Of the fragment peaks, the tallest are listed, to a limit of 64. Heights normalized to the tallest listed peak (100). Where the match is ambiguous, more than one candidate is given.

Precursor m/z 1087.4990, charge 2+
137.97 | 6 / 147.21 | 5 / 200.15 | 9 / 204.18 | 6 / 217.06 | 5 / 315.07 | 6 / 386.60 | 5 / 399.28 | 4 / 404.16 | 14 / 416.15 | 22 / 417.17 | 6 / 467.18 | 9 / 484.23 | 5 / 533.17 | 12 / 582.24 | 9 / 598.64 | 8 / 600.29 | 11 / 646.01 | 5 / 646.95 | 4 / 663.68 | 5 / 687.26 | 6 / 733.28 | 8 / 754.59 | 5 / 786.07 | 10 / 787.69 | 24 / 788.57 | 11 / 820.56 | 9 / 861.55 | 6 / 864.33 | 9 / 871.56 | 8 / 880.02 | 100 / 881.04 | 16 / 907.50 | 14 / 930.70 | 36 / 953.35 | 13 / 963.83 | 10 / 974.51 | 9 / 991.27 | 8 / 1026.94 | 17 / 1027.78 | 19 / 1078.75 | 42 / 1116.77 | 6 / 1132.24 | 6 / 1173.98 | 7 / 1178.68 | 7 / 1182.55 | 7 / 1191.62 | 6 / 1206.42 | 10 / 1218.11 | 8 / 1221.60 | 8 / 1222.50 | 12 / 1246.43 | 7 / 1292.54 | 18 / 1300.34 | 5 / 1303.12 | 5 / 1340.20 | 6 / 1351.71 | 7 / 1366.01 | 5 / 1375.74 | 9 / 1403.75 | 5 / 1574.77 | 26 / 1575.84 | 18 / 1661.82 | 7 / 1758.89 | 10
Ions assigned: 147.21 = y_1+ +K; 404.16 = y_3+ +QE; 533.17 = y_4+ +E; 733.28 = y_6+ +SL; 820.56 = y_7+ +S; 907.50 = y_8+ +S; 1221.60 = y_11+ +QAD; 1292.54 = y_12+ +A; 1574.77 = y_15+ +PGQ; 787.69 = y_15++; 1661.82 = y_16+ +S; 1758.89 = y_17+ +P; 880.02 = y_17++; 930.70 = y_18++ +T; 200.15 = b_2+ +AQ; 315.07 = b_3+ +N(deam); 416.15 = b_4+ +T; 600.29 = b_6+ +PS; 953.35 = b_10+; 1403.75 = y_13-NH3+; 399.28 = b_4-NH3+; 582.24 = b_6-H2O+; 864.33 = b_9-H2O+; 1078.75 = p-H2O++; 417.17 = b_4+ 13C; 1575.84 = y_15+ 13C
Interpretation: AQN(deam)TPSPGQAQADSSSLEQEK - 85%; else AQ(deam)NTPSPGQAQADSSSLEQEK - 15%
The peaks do not settle the modification site.
Formula: C87H140N26O39; Intensity explained: 60%; Cleavages seen: 13 of 20; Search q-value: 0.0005; Order taken from the database: A1-Q2, P7-Q9, Q11-D13, S16-L17, Q19-E20

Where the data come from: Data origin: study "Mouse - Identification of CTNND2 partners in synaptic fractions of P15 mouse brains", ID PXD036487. The biological source of the sample is Mus musculus. Sample conditions: strain: Swiss; material: brain synaptic membrane fraction; time: postnatal day 15. Digestion enzyme: trypsin. MS2 spectra: HCD, acquired on Orbitrap Fusion. Fragments were measured at unit resolution, so match them within 0.5 m/z.